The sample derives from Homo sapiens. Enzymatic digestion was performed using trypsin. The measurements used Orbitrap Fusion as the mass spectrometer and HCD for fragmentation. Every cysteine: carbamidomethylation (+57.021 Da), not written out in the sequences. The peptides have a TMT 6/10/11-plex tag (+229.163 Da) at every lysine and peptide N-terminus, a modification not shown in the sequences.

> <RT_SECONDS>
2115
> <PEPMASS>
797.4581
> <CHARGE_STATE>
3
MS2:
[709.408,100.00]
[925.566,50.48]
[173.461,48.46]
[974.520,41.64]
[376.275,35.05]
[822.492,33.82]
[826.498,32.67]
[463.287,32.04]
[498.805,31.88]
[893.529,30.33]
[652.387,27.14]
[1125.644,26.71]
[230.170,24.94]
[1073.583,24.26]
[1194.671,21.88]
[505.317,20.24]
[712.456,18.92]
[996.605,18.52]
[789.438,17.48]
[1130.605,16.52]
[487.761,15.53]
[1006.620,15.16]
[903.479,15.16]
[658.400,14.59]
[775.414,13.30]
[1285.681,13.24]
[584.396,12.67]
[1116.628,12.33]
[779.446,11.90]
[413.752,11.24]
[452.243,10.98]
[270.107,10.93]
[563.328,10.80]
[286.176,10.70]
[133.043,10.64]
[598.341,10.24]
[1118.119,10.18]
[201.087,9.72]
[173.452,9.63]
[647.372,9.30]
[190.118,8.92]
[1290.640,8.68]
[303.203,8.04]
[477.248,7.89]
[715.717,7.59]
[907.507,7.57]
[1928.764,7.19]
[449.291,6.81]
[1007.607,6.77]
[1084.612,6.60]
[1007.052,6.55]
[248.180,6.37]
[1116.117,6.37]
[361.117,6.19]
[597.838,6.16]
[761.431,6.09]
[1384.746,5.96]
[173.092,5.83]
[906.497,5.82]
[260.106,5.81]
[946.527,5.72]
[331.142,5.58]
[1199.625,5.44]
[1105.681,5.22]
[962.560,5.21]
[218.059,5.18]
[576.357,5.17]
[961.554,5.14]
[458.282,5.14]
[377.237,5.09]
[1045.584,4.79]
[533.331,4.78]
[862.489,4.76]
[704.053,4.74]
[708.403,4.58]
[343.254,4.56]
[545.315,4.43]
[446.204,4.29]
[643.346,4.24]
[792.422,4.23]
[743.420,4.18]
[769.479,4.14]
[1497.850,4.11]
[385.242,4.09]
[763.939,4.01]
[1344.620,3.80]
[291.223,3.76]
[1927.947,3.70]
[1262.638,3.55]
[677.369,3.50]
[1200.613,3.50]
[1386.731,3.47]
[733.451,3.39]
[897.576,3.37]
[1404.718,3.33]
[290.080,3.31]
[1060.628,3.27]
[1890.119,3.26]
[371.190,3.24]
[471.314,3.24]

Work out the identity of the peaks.
376.275,y1 +K
505.317,y2 +E
652.387,y3 +F
709.408,y4 +G
822.492,y5 +L
893.529,y6 +A
1006.620,y7 +L
1105.681,y8 +V
471.314,b2 +QL
584.396,b3 +I
712.456,b4 +Q
769.479,b5 +G
826.498,b6 +G
925.566,b7 +V
996.605,b8 +A
1125.644,b9 +E
1285.681,b10 +C
1384.746,b11 +V
897.576,a7
361.117,int AEC
133.043,C(cam) immonium
230.170,tag ion

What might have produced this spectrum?
1) QLIQGGVAECVLALGFEK	good, 95%
2) LQIQGGVAECVLALGFEK	speculative, 5%
These differ by one swap of neighbours.

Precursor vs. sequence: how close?
Taking 797.4554 as the calculated m/z, the error equals +3.3 ppm.

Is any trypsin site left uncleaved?
No, none.

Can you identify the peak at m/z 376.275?
The peak at m/z 376.275 belongs to y1, i.e. the last residue (K), charge 1+.

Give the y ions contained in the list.
y1, y2, y3, y4, y5, y6, y7 and y8.